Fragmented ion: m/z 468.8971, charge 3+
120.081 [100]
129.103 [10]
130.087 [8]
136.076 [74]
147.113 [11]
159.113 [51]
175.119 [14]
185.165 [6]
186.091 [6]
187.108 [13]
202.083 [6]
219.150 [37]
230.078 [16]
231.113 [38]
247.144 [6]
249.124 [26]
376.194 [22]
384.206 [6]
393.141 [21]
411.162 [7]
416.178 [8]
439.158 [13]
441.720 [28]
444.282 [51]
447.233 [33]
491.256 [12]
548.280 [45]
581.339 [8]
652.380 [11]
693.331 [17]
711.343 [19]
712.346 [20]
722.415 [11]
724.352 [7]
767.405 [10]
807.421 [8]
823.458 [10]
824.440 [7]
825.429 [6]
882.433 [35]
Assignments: 147.113 [y1 +K]; 444.282 [y4 +PSI]; 581.339 [y5 +H]; 652.380 [y6 +A]; 767.405 [y7 +D]; 384.206 [y7^2]; 882.433 [y8 +D]; 441.720 [y8^2]; 491.256 [y9^2 +V]; 129.103 [y1-H2O]; 130.087 [y1-NH3]; 249.124 [a2]; 439.158 [DDAH internal]; 120.081 [imm F]
Top hit: EFFVDDAHPSIK (0.99)
Modifications: none
Elemental formula: C65H93N15O20
Mass error: -1.9 ppm
Share of listed intensity explained: 39%
Bond coverage: 7 of 11
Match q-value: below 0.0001
Measured neutral mass: 1403.669 Da
Order taken from the database: E1-F3, P9-I11

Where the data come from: The sample material stems from Moorella thermoacetica ATCC 39073. Experimental condition: strain: ATCC 39073. The peptides come from proteins digested with trypsin. Tandem mass spectra were obtained on Orbitrap Fusion Lumos by means of HCD fragmentation.